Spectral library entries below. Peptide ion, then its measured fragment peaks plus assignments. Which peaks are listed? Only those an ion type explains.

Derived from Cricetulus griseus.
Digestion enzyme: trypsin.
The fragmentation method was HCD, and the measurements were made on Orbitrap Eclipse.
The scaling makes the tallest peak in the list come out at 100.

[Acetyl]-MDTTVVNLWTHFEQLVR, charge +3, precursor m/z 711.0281
174.058	27	b1
175.119	100	y1
289.085	22	b2
473.171	39	b4-H2O
572.239	18	b5-H2O
721.881	52	y11 2+
771.416	78	y12 2+
820.954	36	y13 2+
821.449	54	y13 2+ M+1
871.474	32	y14 2+
928.498	18	y7
979.504	26	y16 2+
1442.747	23	y11
P(correct): 99%